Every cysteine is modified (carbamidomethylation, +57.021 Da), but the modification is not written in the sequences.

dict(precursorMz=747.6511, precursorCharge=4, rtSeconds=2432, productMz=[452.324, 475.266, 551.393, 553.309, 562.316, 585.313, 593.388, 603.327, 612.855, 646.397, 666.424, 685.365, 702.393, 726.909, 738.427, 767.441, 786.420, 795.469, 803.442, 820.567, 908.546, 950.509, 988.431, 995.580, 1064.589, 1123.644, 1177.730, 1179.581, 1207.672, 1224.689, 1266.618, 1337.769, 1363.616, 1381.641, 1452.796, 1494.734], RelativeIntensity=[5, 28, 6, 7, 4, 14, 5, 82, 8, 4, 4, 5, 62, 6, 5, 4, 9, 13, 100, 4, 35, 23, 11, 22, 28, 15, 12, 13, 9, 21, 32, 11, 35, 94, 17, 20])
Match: GIVPLIKVDEISQTIDSDNFTVQNSVR
ID confidence: good
Calculated mass: 2986.5611 Da
Error: +4.7 ppm
Bond coverage: 11 of 26
Fragment annotation:
m/z 452.324: internal PLIK
m/z 475.266: y4
m/z 551.393: internal PLIKV
m/z 585.313: y5-H2O
m/z 603.327: y5
m/z 666.424: internal PLIKVD
m/z 685.365: y6-NH3
m/z 702.393: y6
m/z 738.427: b14-H2O++
m/z 786.420: y7-NH3
m/z 795.469: b15-NH3++
m/z 803.442: y7
m/z 820.567: b8
m/z 950.509: y8
m/z 1177.730: b11
m/z 1179.581: y10
m/z 1266.618: y11
m/z 1363.616: y12-H2O
m/z 1381.641: y12
m/z 1494.734: y13

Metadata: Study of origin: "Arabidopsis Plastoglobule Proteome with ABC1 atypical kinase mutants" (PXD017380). Taxonomy: Arabidopsis thaliana. Recorded for this sample: strain: Col-0; time: 2.5 weeks growth; medium: soil, 16 hour photoperiod. The peptides come from proteins digested with trypsin. The peptides were measured on Q Exactive.